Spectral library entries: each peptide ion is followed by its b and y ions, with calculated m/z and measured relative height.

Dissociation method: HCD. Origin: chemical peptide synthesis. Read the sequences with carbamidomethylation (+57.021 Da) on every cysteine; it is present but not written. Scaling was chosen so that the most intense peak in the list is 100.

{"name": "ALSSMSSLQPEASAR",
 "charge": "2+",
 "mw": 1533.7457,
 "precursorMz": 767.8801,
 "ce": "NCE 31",
 "ions": [
  {"x": 175.1190, "int": 26, "ion": "y1"},
  {"x": 185.1284, "int": 28, "ion": "b2"},
  {"x": 246.1561, "int": 9, "ion": "y2"},
  {"x": 272.1605, "int": 15, "ion": "b3"},
  {"x": 333.1881, "int": 8, "ion": "y3"},
  {"x": 359.1925, "int": 5, "ion": "b4"},
  {"x": 379.6932, "int": 1, "ion": "y7²⁺"},
  {"x": 404.2252, "int": 19, "ion": "y4"},
  {"x": 436.2352, "int": 1, "ion": "y8²⁺"},
  {"x": 490.2330, "int": 4, "ion": "b5"},
  {"x": 533.2678, "int": 5, "ion": "y5"},
  {"x": 577.2650, "int": 2, "ion": "b6"},
  {"x": 630.3206, "int": 100, "ion": "y6"},
  {"x": 664.2971, "int": 2, "ion": "b7"},
  {"x": 758.3792, "int": 42, "ion": "y7"},
  {"x": 777.3811, "int": 1, "ion": "b8"},
  {"x": 871.4632, "int": 20, "ion": "y8"},
  {"x": 905.4397, "int": 2, "ion": "b9"},
  {"x": 958.4952, "int": 24, "ion": "y9"},
  {"x": 1045.5272, "int": 57, "ion": "y10"},
  {"x": 1131.5350, "int": 1, "ion": "b11"},
  {"x": 1176.5677, "int": 11, "ion": "y11"},
  {"x": 1263.5997, "int": 14, "ion": "y12"},
  {"x": 1350.6318, "int": 11, "ion": "y13"}
]}

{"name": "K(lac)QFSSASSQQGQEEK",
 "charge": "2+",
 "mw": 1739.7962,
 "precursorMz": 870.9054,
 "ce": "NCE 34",
 "ions": [
  {"x": 147.1128, "int": 7, "ion": "y1"},
  {"x": 276.1554, "int": 8, "ion": "y2"},
  {"x": 329.1819, "int": 100, "ion": "b2"},
  {"x": 405.1980, "int": 7, "ion": "y3"},
  {"x": 476.2504, "int": 36, "ion": "b3"},
  {"x": 533.2566, "int": 8, "ion": "y4"},
  {"x": 563.2824, "int": 3, "ion": "b4"},
  {"x": 590.2780, "int": 42, "ion": "y5"},
  {"x": 718.3366, "int": 19, "ion": "y6"},
  {"x": 721.3515, "int": 2, "ion": "b6"},
  {"x": 846.3952, "int": 10, "ion": "y7"},
  {"x": 933.4272, "int": 20, "ion": "y8"},
  {"x": 1020.4592, "int": 40, "ion": "y9"},
  {"x": 1091.4963, "int": 24, "ion": "y10"},
  {"x": 1178.5284, "int": 34, "ion": "y11"},
  {"x": 1265.5604, "int": 50, "ion": "y12"},
  {"x": 1412.6288, "int": 63, "ion": "y13"},
  {"x": 1540.6874, "int": 5, "ion": "y14"}
]}

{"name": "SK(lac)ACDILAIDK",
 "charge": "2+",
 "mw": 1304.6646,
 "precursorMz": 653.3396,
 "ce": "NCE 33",
 "ions": [
  {"x": 147.1128, "int": 42, "ion": "y1"},
  {"x": 262.1397, "int": 78, "ion": "y2"},
  {"x": 288.1554, "int": 100, "ion": "b2"},
  {"x": 359.1925, "int": 51, "ion": "b3"},
  {"x": 375.2238, "int": 42, "ion": "y3"},
  {"x": 446.2609, "int": 57, "ion": "y4"},
  {"x": 522.7733, "int": 1, "ion": "b9²⁺"},
  {"x": 559.3450, "int": 32, "ion": "y5"},
  {"x": 672.4291, "int": 22, "ion": "y6"},
  {"x": 787.4560, "int": 24, "ion": "y7"}
]}

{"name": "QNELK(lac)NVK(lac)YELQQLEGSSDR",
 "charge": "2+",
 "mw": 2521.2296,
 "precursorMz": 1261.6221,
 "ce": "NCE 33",
 "ions": [
  {"x": 175.1190, "int": 69, "ion": "y1"},
  {"x": 243.1088, "int": 21, "ion": "b2"},
  {"x": 372.1514, "int": 61, "ion": "b3"},
  {"x": 485.2354, "int": 23, "ion": "b4"},
  {"x": 521.2314, "int": 61, "ion": "y5"},
  {"x": 650.2740, "int": 36, "ion": "y6"},
  {"x": 763.3581, "int": 38, "ion": "y7"},
  {"x": 891.4166, "int": 30, "ion": "y8"},
  {"x": 1019.5080, "int": 54, "ion": "y16²⁺"},
  {"x": 1132.5593, "int": 43, "ion": "y10"},
  {"x": 1261.6019, "int": 100, "ion": "y11"},
  {"x": 1424.6652, "int": 69, "ion": "y12"},
  {"x": 1624.7812, "int": 86, "ion": "y13"},
  {"x": 1723.8497, "int": 37, "ion": "y14"},
  {"x": 1837.8927, "int": 51, "ion": "y15"}
]}

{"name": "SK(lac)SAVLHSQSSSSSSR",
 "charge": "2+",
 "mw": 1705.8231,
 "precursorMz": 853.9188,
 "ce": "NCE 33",
 "ions": [
  {"x": 288.1554, "int": 30, "ion": "b2"},
  {"x": 375.1874, "int": 31, "ion": "b3"},
  {"x": 446.2245, "int": 28, "ion": "b4"},
  {"x": 545.2930, "int": 22, "ion": "b5"},
  {"x": 710.3448, "int": 23, "ion": "y14²⁺"},
  {"x": 825.3697, "int": 34, "ion": "y8"},
  {"x": 912.4017, "int": 100, "ion": "y9"},
  {"x": 1049.4607, "int": 93, "ion": "y10"},
  {"x": 1162.5447, "int": 67, "ion": "y11"},
  {"x": 1261.6132, "int": 27, "ion": "y12"},
  {"x": 1419.6823, "int": 28, "ion": "y14"}
]}

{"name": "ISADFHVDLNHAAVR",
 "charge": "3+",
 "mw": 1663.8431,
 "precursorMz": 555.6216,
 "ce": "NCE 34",
 "ions": [
  {"x": 175.1190, "int": 29, "ion": "y1"},
  {"x": 201.1234, "int": 27, "ion": "b2"},
  {"x": 272.1605, "int": 1, "ion": "b3"},
  {"x": 274.1874, "int": 5, "ion": "y2"},
  {"x": 277.1639, "int": 15, "ion": "y5²⁺"},
  {"x": 334.1854, "int": 4, "ion": "y6²⁺"},
  {"x": 345.2245, "int": 16, "ion": "y3"},
  {"x": 387.1874, "int": 2, "ion": "b4"},
  {"x": 390.7274, "int": 7, "ion": "y7²⁺"},
  {"x": 416.2616, "int": 42, "ion": "y4"},
  {"x": 443.2087, "int": 8, "ion": "b8²⁺"},
  {"x": 448.2408, "int": 7, "ion": "y8²⁺"},
  {"x": 497.7751, "int": 12, "ion": "y9²⁺"},
  {"x": 553.3205, "int": 24, "ion": "y5"},
  {"x": 566.3045, "int": 53, "ion": "y10²⁺"},
  {"x": 625.3016, "int": 1, "ion": "b11²⁺"},
  {"x": 639.8387, "int": 27, "ion": "y11²⁺"},
  {"x": 667.3634, "int": 24, "ion": "y6"},
  {"x": 671.3148, "int": 4, "ion": "b6"},
  {"x": 697.3522, "int": 13, "ion": "y12²⁺"},
  {"x": 732.8707, "int": 18, "ion": "y13²⁺"},
  {"x": 770.3832, "int": 4, "ion": "b7"},
  {"x": 776.3868, "int": 59, "ion": "y14²⁺"},
  {"x": 780.4475, "int": 34, "ion": "y7"},
  {"x": 885.4101, "int": 9, "ion": "b8"},
  {"x": 895.4744, "int": 100, "ion": "y8"},
  {"x": 994.5428, "int": 80, "ion": "y9"},
  {"x": 998.4942, "int": 2, "ion": "b9"},
  {"x": 1112.5371, "int": 5, "ion": "b10"},
  {"x": 1131.6018, "int": 19, "ion": "y10"},
  {"x": 1278.6702, "int": 2, "ion": "y11"},
  {"x": 1393.6971, "int": 2, "ion": "y12"}
]}

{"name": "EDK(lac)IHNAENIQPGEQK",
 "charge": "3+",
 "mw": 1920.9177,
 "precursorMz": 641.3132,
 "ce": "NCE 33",
 "ions": [
  {"x": 147.1128, "int": 8, "ion": "y1"},
  {"x": 245.0768, "int": 1, "ion": "b2"},
  {"x": 275.1714, "int": 10, "ion": "y2"},
  {"x": 279.6477, "int": 8, "ion": "y5²⁺"},
  {"x": 404.2140, "int": 2, "ion": "y3"},
  {"x": 440.7116, "int": 1, "ion": "b7²⁺"},
  {"x": 445.1929, "int": 5, "ion": "b3"},
  {"x": 461.2354, "int": 12, "ion": "y4"},
  {"x": 505.2329, "int": 2, "ion": "b8²⁺"},
  {"x": 558.2882, "int": 100, "ion": "y5"},
  {"x": 562.2543, "int": 3, "ion": "b9²⁺"},
  {"x": 618.7964, "int": 2, "ion": "b10²⁺"},
  {"x": 682.8257, "int": 2, "ion": "b11²⁺"},
  {"x": 682.8313, "int": 2, "ion": "y12²⁺"},
  {"x": 686.3468, "int": 7, "ion": "y6"},
  {"x": 695.3359, "int": 4, "ion": "b5"},
  {"x": 799.4308, "int": 3, "ion": "y7"},
  {"x": 809.3788, "int": 4, "ion": "b6"},
  {"x": 880.4159, "int": 8, "ion": "b7"},
  {"x": 896.9448, "int": 1, "ion": "y15²⁺"},
  {"x": 913.4738, "int": 5, "ion": "y8"},
  {"x": 1009.4585, "int": 9, "ion": "b8"},
  {"x": 1042.5164, "int": 1, "ion": "y9"},
  {"x": 1113.5535, "int": 1, "ion": "y10"},
  {"x": 1123.5015, "int": 22, "ion": "b9"},
  {"x": 1227.5964, "int": 1, "ion": "y11"},
  {"x": 1236.5854, "int": 7, "ion": "b10"},
  {"x": 1364.6440, "int": 2, "ion": "b11"},
  {"x": 1364.6553, "int": 2, "ion": "y12"}
]}

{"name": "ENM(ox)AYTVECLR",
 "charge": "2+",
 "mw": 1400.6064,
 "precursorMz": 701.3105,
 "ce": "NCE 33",
 "ions": [
  {"x": 175.1190, "int": 100, "ion": "y1"},
  {"x": 244.0928, "int": 82, "ion": "b2"},
  {"x": 288.2030, "int": 31, "ion": "y2"},
  {"x": 391.1282, "int": 86, "ion": "b3"},
  {"x": 462.1653, "int": 20, "ion": "b4"}
]}

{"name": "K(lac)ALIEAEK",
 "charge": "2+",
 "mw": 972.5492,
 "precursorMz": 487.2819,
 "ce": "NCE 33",
 "ions": [
  {"x": 147.1128, "int": 65, "ion": "y1"},
  {"x": 272.1605, "int": 43, "ion": "b2"},
  {"x": 276.1554, "int": 33, "ion": "y2"},
  {"x": 347.1925, "int": 38, "ion": "y3"},
  {"x": 385.2445, "int": 46, "ion": "b3"},
  {"x": 476.2351, "int": 36, "ion": "y4"},
  {"x": 498.3286, "int": 3, "ion": "b4"},
  {"x": 589.3192, "int": 41, "ion": "y5"},
  {"x": 627.3712, "int": 3, "ion": "b5"},
  {"x": 698.4083, "int": 1, "ion": "b6"},
  {"x": 702.4033, "int": 100, "ion": "y6"},
  {"x": 773.4404, "int": 70, "ion": "y7"}
]}

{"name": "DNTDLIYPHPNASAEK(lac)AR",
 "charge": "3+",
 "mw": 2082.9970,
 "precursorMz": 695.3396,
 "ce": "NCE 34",
 "ions": [
  {"x": 175.1190, "int": 18, "ion": "y1"},
  {"x": 230.0771, "int": 25, "ion": "b2"},
  {"x": 246.1561, "int": 2, "ion": "y2"},
  {"x": 331.1248, "int": 4, "ion": "b3"},
  {"x": 446.1518, "int": 8, "ion": "b4"},
  {"x": 446.2722, "int": 4, "ion": "y3"},
  {"x": 508.2620, "int": 10, "ion": "y9²⁺"},
  {"x": 559.2358, "int": 3, "ion": "b5"},
  {"x": 575.3148, "int": 3, "ion": "y4"},
  {"x": 576.7914, "int": 23, "ion": "y10²⁺"},
  {"x": 625.3178, "int": 28, "ion": "y11²⁺"},
  {"x": 646.3519, "int": 2, "ion": "y5"},
  {"x": 706.8495, "int": 18, "ion": "y12²⁺"},
  {"x": 733.3839, "int": 7, "ion": "y6"},
  {"x": 763.3915, "int": 7, "ion": "y13²⁺"},
  {"x": 804.4210, "int": 7, "ion": "y7"},
  {"x": 819.9335, "int": 7, "ion": "y14²⁺"},
  {"x": 877.4470, "int": 7, "ion": "y15²⁺"},
  {"x": 918.4639, "int": 12, "ion": "y8"},
  {"x": 927.9709, "int": 2, "ion": "y16²⁺"},
  {"x": 1015.5167, "int": 100, "ion": "y9"},
  {"x": 1152.5756, "int": 8, "ion": "y10"},
  {"x": 1249.6284, "int": 27, "ion": "y11"},
  {"x": 1412.6917, "int": 4, "ion": "y12"}
]}

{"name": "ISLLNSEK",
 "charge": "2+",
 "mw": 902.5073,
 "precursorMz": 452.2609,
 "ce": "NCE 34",
 "ions": [
  {"x": 147.1128, "int": 42, "ion": "y1"},
  {"x": 201.1234, "int": 8, "ion": "b2"},
  {"x": 276.1554, "int": 3, "ion": "y2"},
  {"x": 314.2074, "int": 36, "ion": "b3"},
  {"x": 363.1874, "int": 39, "ion": "y3"},
  {"x": 427.2915, "int": 15, "ion": "b4"},
  {"x": 477.2303, "int": 48, "ion": "y4"},
  {"x": 541.3344, "int": 3, "ion": "b5"},
  {"x": 590.3144, "int": 100, "ion": "y5"},
  {"x": 703.3985, "int": 50, "ion": "y6"}
]}

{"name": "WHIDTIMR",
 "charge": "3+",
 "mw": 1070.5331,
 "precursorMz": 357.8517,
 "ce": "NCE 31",
 "ions": [
  {"x": 153.5834, "int": 1, "ion": "y2²⁺"},
  {"x": 175.1190, "int": 26, "ion": "y1"},
  {"x": 210.1254, "int": 3, "ion": "y3²⁺"},
  {"x": 260.6492, "int": 1, "ion": "y4²⁺"},
  {"x": 276.6319, "int": 1, "ion": "b4²⁺"},
  {"x": 306.1594, "int": 100, "ion": "y2"},
  {"x": 324.1455, "int": 24, "ion": "b2"},
  {"x": 419.2435, "int": 19, "ion": "y3"},
  {"x": 437.2296, "int": 6, "ion": "b3"},
  {"x": 443.2342, "int": 2, "ion": "y7²⁺"},
  {"x": 449.2180, "int": 3, "ion": "b7²⁺"},
  {"x": 520.2912, "int": 6, "ion": "y4"},
  {"x": 552.2565, "int": 12, "ion": "b4"},
  {"x": 653.3042, "int": 17, "ion": "b5"},
  {"x": 766.3882, "int": 1, "ion": "b6"}
]}

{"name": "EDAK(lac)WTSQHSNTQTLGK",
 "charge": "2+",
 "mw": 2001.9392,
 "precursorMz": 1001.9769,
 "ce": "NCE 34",
 "ions": [
  {"x": 147.1128, "int": 22, "ion": "y1"},
  {"x": 204.1343, "int": 100, "ion": "y2"},
  {"x": 245.0768, "int": 19, "ion": "b2"},
  {"x": 316.1139, "int": 10, "ion": "b3"},
  {"x": 317.2183, "int": 46, "ion": "y3"},
  {"x": 418.2660, "int": 73, "ion": "y4"},
  {"x": 516.2300, "int": 63, "ion": "b4"},
  {"x": 546.3246, "int": 16, "ion": "y5"},
  {"x": 647.3723, "int": 26, "ion": "y6"},
  {"x": 702.3093, "int": 12, "ion": "b5"},
  {"x": 744.3655, "int": 10, "ion": "y13²⁺"},
  {"x": 761.4152, "int": 18, "ion": "y7"},
  {"x": 803.3570, "int": 11, "ion": "b6"},
  {"x": 844.4235, "int": 10, "ion": "y14²⁺"},
  {"x": 848.4472, "int": 40, "ion": "y8"},
  {"x": 985.5061, "int": 59, "ion": "y9"},
  {"x": 1113.5647, "int": 11, "ion": "y10"},
  {"x": 1155.5065, "int": 15, "ion": "b9"},
  {"x": 1200.5967, "int": 49, "ion": "y11"},
  {"x": 1301.6444, "int": 65, "ion": "y12"},
  {"x": 1487.7238, "int": 45, "ion": "y13"}
]}